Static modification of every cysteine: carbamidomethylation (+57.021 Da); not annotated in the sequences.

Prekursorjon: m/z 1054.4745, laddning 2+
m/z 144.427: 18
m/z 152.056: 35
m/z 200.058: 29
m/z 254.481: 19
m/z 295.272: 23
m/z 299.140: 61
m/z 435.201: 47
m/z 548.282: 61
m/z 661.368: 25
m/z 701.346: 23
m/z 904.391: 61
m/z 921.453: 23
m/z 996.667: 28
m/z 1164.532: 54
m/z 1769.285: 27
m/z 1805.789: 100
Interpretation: YYGGNEFIDQMELLCQK
Match probability: 0.90
Mods: only the fixed ones; Theoretical neutral mass: 2106.9391 Da; Matched intensity: 43%; Cleavages seen: 5 of 16; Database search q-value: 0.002; Source protein: Serine hydroxymethyltransferase (mel-32, P50432); Position in protein: 108-124; Organism: Caenorhabditis elegans; Neutral mass: 2106.934 Da; Order not fixed by the main ion series: Y1-I8, D9-Q10, M11-E12, C15-K17
Peak identities: 435.201 = y3 +CQK, 548.282 = y4 +L, 661.368 = y5 +L, 921.453 = y7 +ME, 1164.532 = y9 +DQ, 299.140 = a2

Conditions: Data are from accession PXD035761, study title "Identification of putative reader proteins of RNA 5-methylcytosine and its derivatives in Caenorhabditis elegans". The biological source of the sample is Caenorhabditis elegans. Conditions of this sample: material: whole worm lysate, RNA bait pulldown; time: gravid adult; medium: NGM plates with E. coli HB101. Proteolysis: trypsin. The experiment used Q Exactive as its mass spectrometer. Processing: isotope clusters collapsed and converted to charge 1; other peaks left as measured.